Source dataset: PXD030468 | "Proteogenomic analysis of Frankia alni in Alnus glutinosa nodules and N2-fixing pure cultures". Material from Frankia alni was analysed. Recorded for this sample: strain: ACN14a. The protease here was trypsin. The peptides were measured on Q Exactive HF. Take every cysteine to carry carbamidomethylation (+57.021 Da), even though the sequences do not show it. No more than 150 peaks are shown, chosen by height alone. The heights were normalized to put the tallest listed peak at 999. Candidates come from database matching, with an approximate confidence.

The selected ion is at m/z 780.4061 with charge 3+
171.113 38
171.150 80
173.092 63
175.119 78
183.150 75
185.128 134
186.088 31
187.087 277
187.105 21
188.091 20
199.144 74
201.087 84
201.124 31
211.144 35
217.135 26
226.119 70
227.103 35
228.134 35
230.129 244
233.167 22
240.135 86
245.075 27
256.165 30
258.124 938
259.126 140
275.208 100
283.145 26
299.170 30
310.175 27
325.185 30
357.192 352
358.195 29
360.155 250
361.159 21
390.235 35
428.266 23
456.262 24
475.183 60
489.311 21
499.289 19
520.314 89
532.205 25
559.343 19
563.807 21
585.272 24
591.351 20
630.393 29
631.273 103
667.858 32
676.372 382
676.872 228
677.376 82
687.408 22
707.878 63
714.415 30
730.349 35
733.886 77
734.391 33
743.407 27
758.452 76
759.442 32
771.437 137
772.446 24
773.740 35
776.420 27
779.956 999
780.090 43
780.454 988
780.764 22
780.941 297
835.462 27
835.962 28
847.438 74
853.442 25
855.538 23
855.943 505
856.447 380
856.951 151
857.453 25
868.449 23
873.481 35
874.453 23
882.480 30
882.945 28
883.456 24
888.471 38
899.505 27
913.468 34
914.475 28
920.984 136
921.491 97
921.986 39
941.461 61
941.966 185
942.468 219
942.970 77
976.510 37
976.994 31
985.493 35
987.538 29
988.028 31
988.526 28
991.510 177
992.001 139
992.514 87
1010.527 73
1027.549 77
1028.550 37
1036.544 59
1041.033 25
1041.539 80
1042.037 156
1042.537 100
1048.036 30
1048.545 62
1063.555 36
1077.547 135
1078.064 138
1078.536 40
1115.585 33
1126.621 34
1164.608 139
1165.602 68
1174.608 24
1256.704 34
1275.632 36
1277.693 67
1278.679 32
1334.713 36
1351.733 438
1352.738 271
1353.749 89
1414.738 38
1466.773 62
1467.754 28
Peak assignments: 175.119 y1 | 185.128 b2 | 256.165 b3 | 630.393 y6 | 707.878 y13^2 | 743.407 y14^2 | 758.452 y7 | 835.462 y16^2 | 835.962 y16^2 iso1 | 853.442 b9 | 873.481 y8 | 920.984 y18^2 | 921.491 y18^2 iso1 | 921.986 y18^2 iso2 | 976.510 y19-17^2 | 1036.544 y9 | 1042.037 y20^2 | 1042.537 y20^2 iso1 | 1077.547 y21^2 | 1164.608 y11 | 1165.602 y11 iso1 | 1277.693 y12 | 1414.738 y13 | 1467.754 y14-18
ID: ALANQGNALAHLGAYDQATAVLR via the M+1 peak [35%] or ALAN[Deamidated]QGNALAHLGAYDQATAVLR [35%] or ALANQ[Deamidated]GNALAHLGAYDQATAVLR [20%]
Taxon: Frankia alni; Precursor neutral mass: 2338.196 Da (M+1 peak)